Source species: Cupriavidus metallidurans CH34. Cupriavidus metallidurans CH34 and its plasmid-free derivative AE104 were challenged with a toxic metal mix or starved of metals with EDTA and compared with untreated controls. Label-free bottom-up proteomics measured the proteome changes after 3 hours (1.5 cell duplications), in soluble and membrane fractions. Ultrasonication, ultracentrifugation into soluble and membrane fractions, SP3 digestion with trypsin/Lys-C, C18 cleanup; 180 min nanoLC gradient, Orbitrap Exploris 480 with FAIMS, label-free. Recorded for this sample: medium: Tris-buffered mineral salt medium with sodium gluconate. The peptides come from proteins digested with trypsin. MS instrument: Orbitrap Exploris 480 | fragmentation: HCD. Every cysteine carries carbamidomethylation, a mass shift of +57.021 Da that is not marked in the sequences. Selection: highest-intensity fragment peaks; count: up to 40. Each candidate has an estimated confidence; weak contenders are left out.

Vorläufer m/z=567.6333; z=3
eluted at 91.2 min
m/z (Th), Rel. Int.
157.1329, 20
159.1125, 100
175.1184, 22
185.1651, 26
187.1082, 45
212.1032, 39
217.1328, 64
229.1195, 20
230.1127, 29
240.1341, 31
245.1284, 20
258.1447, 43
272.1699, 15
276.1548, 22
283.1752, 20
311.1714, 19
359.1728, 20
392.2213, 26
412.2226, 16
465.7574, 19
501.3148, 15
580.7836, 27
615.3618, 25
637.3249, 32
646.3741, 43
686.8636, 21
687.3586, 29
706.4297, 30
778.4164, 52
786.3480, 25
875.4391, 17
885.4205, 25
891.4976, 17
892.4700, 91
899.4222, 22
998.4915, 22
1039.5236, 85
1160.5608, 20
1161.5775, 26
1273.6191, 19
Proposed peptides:
* AASVVLDDFHSALVEK, probability 99%
Backbone bonds with an ion: 8 of 15
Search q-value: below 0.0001
Protein: Nucleotidyltransferase (Rmet_2340, Q1LKV9)
Organism: Cupriavidus metallidurans
Observed mass: 1699.878 Da
Stretches of unproven order: A1-S3, S11-V14, E15-K16
Ion assignments:
- y2-H2O, 258.1447
- y6, 646.3741
- b3-H2O, 212.1032
- y11++, 637.3249
- b3, 230.1127
- y10++, 580.7836
- y7++, 392.2213
- y2, 276.1548
- y12++, 686.8636
- y10, 1160.5608
- b4-H2O, 311.1714
- y11, 1273.6191
- y8++, 465.7574